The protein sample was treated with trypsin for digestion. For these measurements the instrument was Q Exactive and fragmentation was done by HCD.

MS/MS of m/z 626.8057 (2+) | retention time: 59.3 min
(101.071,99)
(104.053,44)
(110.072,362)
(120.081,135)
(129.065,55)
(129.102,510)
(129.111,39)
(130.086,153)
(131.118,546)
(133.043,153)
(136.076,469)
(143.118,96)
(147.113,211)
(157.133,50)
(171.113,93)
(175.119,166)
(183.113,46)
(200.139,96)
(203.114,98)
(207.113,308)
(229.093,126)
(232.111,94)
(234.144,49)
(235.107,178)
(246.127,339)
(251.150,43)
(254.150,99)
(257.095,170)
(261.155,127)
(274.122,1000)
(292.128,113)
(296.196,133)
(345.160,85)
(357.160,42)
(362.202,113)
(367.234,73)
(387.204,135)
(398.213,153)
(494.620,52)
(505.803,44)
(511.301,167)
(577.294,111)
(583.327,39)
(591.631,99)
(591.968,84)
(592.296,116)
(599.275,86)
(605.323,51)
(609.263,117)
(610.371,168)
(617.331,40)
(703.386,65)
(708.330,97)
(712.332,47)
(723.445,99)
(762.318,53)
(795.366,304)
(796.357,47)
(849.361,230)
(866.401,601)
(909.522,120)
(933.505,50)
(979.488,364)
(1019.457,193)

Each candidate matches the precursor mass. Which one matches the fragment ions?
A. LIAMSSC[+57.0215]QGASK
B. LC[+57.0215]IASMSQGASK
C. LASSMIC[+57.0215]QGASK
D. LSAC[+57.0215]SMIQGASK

B fits best.

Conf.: confident
Fragment assignments:
y1	147.113
y2	234.144
y4	362.202
y6	577.294
y7	708.330
y8	795.366
y9	866.401
y10	979.488
b2	274.122
b3	387.204
b10	1019.457
y1-H2O	129.102
y1-NH3	130.086
a2	246.127
internal-C[+57.0215]IA	345.160
imm Q	101.071
imm M	104.053
imm C(cam)	133.043